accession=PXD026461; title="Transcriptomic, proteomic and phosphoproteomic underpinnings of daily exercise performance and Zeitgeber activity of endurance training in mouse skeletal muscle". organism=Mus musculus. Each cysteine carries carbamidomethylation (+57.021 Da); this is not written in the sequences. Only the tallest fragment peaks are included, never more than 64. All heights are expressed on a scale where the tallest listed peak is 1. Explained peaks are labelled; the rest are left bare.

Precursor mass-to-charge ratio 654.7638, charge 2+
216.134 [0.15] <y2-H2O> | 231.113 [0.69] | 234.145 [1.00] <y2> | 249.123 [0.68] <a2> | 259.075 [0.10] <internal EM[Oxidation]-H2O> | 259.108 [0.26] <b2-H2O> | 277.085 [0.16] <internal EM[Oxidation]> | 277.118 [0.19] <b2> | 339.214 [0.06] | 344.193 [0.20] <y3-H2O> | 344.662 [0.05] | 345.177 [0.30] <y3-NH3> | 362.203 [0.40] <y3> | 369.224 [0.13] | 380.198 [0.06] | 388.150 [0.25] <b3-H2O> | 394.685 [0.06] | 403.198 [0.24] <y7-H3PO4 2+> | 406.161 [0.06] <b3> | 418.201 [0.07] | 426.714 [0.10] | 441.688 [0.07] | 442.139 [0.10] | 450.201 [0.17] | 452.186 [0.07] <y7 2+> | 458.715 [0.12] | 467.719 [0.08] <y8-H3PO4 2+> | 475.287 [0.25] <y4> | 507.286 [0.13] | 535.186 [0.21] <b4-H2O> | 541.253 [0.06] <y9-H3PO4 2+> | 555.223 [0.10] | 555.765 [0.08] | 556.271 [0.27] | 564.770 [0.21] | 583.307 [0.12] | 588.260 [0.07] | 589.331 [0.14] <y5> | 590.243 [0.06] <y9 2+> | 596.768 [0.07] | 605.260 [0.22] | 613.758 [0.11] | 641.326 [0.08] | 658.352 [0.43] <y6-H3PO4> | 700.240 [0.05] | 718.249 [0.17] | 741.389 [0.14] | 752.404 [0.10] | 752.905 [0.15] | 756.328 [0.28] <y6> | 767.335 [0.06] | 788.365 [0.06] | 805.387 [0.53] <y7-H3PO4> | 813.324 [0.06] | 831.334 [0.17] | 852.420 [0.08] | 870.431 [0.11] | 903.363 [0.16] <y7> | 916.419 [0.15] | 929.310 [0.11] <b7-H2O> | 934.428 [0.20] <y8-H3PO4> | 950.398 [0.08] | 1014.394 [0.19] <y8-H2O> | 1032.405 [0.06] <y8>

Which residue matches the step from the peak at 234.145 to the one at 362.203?
The observed gap, 128.058, agrees with the residue mass of glutamine (Q), 128.059.

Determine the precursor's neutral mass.
By the relation M = (m/z − 1.00728) × 2, M is 1307.513 Da.

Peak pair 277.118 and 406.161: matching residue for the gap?
Measured gap 129.043 versus residue mass 129.043: a match to glutamate (E).

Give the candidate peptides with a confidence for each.
1) EFEM[Oxidation]S[Phospho]NLQSK (99%)

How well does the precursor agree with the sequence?
Taking 654.7625 as the calculated m/z, the error equals +2.0 ppm.

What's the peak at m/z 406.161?
Assignment for m/z 406.161: b3, i.e. the first 3 residues (EFE), charge 1+.

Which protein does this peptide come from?
Myosin-2 (Myh2, G3UW82), residues 1091 to 1100 (other genes whose proteins hold it: 2).